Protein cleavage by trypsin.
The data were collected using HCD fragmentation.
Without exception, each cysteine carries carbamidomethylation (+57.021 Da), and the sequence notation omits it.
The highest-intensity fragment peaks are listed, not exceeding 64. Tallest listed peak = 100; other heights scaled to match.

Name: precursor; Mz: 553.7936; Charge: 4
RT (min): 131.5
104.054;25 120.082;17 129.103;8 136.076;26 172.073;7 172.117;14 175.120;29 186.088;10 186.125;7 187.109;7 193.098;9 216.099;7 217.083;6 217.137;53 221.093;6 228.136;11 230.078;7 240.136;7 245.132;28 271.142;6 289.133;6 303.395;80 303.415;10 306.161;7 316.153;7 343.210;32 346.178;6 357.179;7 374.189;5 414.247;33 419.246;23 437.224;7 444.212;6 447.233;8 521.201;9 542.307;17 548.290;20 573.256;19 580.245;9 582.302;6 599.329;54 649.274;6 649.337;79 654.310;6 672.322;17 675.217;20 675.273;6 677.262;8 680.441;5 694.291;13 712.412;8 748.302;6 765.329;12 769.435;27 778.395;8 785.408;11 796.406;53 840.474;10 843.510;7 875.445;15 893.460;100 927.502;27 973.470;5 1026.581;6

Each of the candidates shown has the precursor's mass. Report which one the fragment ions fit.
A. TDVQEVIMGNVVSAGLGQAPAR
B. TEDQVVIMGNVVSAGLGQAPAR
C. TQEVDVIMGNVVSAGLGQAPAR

Chosen: A (TDVQEVIMGNVVSAGLGQAPAR). Count of matched b and y ions: 17 for A, 14 for B and 14 for C.

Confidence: very strong
Assignments:
104.054  immonium M
175.120  y1
216.099  int SAG
217.083  b2
228.136  int GLG
240.136  int APA
271.142  int GNV
316.153  b3
343.210  y3
357.179  int VQE
414.247  y4
444.212  b4
542.307  y5
573.256  b5
582.302  y6-NH3
599.329  y6
654.310  b6-H2O
672.322  b6
712.412  y7
769.435  y8
785.408  b7
840.474  y9
927.502  y10
973.470  b9
1026.581  y11